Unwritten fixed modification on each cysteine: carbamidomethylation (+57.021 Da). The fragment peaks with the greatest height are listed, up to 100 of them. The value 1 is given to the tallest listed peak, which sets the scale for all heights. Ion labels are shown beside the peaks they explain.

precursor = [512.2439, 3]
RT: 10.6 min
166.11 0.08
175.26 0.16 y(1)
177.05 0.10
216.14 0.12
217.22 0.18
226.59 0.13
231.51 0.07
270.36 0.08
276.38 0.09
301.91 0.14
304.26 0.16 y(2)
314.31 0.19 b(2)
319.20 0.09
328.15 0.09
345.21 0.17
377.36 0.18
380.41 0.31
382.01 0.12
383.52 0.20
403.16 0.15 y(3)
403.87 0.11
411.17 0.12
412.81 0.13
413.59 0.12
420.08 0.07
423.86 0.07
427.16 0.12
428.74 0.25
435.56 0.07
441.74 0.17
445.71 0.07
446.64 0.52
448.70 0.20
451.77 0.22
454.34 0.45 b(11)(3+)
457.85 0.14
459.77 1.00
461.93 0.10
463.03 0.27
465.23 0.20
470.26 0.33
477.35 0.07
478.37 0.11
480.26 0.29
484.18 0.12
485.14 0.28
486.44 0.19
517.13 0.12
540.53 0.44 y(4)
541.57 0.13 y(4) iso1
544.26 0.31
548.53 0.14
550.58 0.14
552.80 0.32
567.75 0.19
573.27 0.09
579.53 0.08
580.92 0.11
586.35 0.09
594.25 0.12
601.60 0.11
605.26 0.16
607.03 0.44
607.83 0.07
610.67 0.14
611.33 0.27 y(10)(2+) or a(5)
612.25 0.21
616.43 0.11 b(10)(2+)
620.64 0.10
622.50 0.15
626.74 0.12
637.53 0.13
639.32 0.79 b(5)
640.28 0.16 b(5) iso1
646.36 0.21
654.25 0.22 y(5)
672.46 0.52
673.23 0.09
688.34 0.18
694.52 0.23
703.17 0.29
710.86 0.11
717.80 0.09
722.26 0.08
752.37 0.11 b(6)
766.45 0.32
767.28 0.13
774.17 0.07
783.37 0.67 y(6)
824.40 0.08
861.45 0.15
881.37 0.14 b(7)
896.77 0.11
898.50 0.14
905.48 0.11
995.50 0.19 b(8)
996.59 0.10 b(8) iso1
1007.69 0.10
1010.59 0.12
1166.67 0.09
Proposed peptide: [+27.9949]-ERGHMLENHVER [0.50]
Precursor neutral mass: 1533.710 Da

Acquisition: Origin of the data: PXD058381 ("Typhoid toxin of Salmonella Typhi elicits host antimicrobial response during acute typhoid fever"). The analysed material came from Homo sapiens. Experimental condition: material: blood plasma, immunodepleted of 14 abundant proteins. Protease for the digest: trypsin. The spectra come from LTQ Orbitrap Elite, and fragmentation was by CID. Fragments were measured at unit resolution, so match them within 0.5 m/z.